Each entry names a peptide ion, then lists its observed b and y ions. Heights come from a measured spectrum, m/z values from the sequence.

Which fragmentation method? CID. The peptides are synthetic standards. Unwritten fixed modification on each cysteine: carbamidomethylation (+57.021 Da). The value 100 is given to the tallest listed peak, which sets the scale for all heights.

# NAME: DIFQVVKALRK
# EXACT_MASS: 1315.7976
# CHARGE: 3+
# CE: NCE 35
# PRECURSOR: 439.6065
ProductMz	relative abundance	assignment
229.118	4	b2
471.316	4	y8^2+
544.851	100	y9^2+

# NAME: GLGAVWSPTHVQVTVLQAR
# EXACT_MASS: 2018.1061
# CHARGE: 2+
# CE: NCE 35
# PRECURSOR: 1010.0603
ProductMz	relative abundance	assignment
374.215	3	y3
398.240	3	b5
487.299	10	y4
575.838	2	y10^2+
584.319	7	b6
586.367	6	y5
617.322	1	b12^2+
626.362	6	y11^2+
666.857	2	b13^2+
671.351	10	b7
674.888	17	y12^2+
687.415	16	y6
717.380	2	b14^2+
718.404	16	y13^2+
766.915	1	b15^2+
768.404	3	b8
786.483	10	y7
811.444	32	y14^2+
823.457	2	b16^2+
860.978	19	y15^2+
869.452	4	b9
887.486	2	b17^2+
896.497	7	y16^2+
914.542	36	y8
923.005	2	b18^2+
925.008	24	y17^2+
981.550	5	y18^2+
1013.610	5	y9
1105.579	19	b11
1150.669	14	y10
1233.637	7	b12
1251.717	7	y11
1332.706	12	b13
1348.770	100	y12
1433.754	3	b14
1435.802	47	y13
1532.822	5	b15
1621.881	19	y14
1645.906	4	b16
1720.949	2	y15
1773.965	2	b17
1845.002	2	b18

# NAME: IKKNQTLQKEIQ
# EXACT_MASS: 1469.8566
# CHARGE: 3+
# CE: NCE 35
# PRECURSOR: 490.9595
ProductMz	relative abundance	assignment
147.076	2	y1
242.186	5	b2
357.219	5	b6^2+
370.281	2	b3
379.724	1	y6^2+
413.761	17	b7^2+
430.248	2	y7^2+
477.790	14	b8^2+
517.298	4	y4
541.838	4	b9^2+
606.359	17	b10^2+
612.383	4	b5
615.346	26	y10^2+
645.357	17	y5
662.901	100	b11^2+
679.394	21	y11^2+
713.430	6	b6
758.441	5	y6
826.515	2	b7

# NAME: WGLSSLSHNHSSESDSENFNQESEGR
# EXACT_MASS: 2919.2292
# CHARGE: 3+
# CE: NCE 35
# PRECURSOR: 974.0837
ProductMz	relative abundance	assignment
357.192	5	b3
361.183	5	y3
444.224	5	b4
448.215	29	y4
531.256	3	b5
560.270	12	b10^2+
577.258	31	y5
603.786	15	b11^2+
644.340	3	b6
647.302	7	b12^2+
648.776	3	y11^2+
705.316	25	y6
706.290	12	y12^2+
711.823	24	b13^2+
731.372	7	b7
749.806	3	y13^2+
755.339	17	b14^2+
812.853	100	b15^2+
814.327	3	y14^2+
819.359	88	y7
856.369	14	b16^2+
868.431	17	b8
901.359	15	y16^2+
920.890	68	b17^2+
966.428	42	y8
977.912	3	b18^2+
982.474	8	b9
1026.910	19	y18^2+
1051.446	61	b19^2+
1080.470	68	y9
1095.439	22	y19^2+
1108.467	34	b20^2+
1119.533	17	b10
1138.955	56	y20^2+
1172.497	39	b21^2+
1195.497	19	y21^2+
1206.565	10	b11
1209.513	24	y10
1237.018	46	b22^2+
1239.013	39	y22^2+
1280.534	15	b23^2+
1282.529	61	y23^2+
1293.597	3	b12
1296.545	61	y11
1339.072	10	y24^2+
1345.055	32	b24^2+
1367.582	19	y25^2+
1373.566	10	b25^2+
1411.572	15	y12
1422.640	5	b13
1498.604	25	y13
1624.699	5	b15
1627.647	7	y14
1714.679	8	y15
1801.711	7	y16

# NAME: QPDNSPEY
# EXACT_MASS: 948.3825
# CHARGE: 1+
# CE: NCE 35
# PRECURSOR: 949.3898
ProductMz	relative abundance	assignment
408.177	100	y3
455.188	3	b4
495.209	11	y4
542.221	13	b5
609.251	6	y5
639.273	1	b6
724.278	5	y6
768.316	28	b7
821.331	5	y7